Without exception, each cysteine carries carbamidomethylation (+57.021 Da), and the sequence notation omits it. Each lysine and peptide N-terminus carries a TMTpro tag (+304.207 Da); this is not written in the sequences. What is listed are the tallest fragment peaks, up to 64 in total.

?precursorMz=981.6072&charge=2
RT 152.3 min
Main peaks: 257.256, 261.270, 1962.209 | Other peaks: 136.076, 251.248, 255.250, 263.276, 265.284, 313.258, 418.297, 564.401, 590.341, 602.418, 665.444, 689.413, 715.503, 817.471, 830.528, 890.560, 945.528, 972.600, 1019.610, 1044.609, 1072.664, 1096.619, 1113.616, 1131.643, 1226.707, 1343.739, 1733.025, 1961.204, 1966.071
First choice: IAILDIEPQTLK, probability 90%
Mass error: -3.0 ppm; Bond coverage: 8 of 11; Precursor neutral mass: 1961.200 Da; Order not fixed by the main ion series: A2-I3, P8-Q9, L11-K12
Identified fragments: 418.297 [b1+]; 564.401 [y2+]; 602.418 [b3+]; 665.444 [y3+]; 715.503 [b4+]; 830.528 [b5+]; 890.560 [y5+]; 972.600 [precursor-H2O++]; 1019.610 [y6+]; 1072.664 [b7+]; 1962.209 [precursor+]

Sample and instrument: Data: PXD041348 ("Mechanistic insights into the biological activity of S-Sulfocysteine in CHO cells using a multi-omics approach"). Taxonomy: Cricetulus griseus. Recorded for this sample: run type: fraction series; strain: CHO-K1 GS; material: cells; extract: tryptic peptides, high pH reversed-phase fraction; fraction: fraction 3. Enzyme: trypsin. The measurements were made on timsTOF Pro.